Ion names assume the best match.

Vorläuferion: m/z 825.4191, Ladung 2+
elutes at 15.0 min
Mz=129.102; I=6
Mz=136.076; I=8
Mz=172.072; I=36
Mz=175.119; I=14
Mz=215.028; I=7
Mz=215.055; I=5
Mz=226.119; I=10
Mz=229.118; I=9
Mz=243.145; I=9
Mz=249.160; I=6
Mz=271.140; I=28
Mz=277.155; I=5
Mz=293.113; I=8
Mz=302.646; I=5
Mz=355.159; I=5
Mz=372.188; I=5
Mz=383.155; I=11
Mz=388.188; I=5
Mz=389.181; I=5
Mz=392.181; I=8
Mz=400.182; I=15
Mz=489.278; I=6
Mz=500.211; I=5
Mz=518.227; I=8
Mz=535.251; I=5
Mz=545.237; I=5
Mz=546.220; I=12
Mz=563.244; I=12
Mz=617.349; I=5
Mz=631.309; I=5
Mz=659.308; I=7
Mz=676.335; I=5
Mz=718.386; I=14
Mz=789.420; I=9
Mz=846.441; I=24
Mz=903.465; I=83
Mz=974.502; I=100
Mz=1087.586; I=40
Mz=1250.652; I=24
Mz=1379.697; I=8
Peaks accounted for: {"y1 +R": 175.119, "y4 +NSI": 489.278, "y6 +TQ": 718.386, "y7 +A": 789.420, "y8 +G": 846.441, "y9 +G": 903.465, "y10 +A": 974.502, "y11 +I": 1087.586, "y12 +Y": 1250.652, "y13 +E": 1379.697, "b2 +GN": 172.072, "b3 +V": 271.140, "b4 +E": 400.182, "b5 +Y": 563.244, "b6 +I": 676.335, "b4-NH3": 383.155, "b5-H2O": 545.237, "b5-NH3": 546.220, "b6-NH3": 659.308, "a3": 243.145, "a4": 372.188, "a5": 535.251, "int VE": 229.118, "int YI-CO": 249.160, "int YI": 277.155, "int EY": 293.113, "int VEY": 392.181, "imm. Y": 136.076}
Possible sequences: {"GNVEYIAGGATQNSIR": "firm"}
Chemical formula: C69H112N22O25
Calculated monoisotopic mass: 1648.8169 Da
Error: +4.1 ppm
Share of listed intensity explained: 88%
Cleavages seen: 11 of 15
Protein's organism: Brachypodium distachyon
Neutral mass: 1648.824 Da
Order not shown by the fragments: G1-N2, T11-Q12, N13-I15

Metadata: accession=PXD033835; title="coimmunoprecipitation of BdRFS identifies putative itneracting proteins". The sample comes from Brachypodium distachyon. Sample conditions: material: leaf; health: healthy; extract: co-immunoprecipitation eluate, in-gel trypsin digest. Digestion: trypsin. How were the spectra acquired? On Q Exactive HF, using HCD.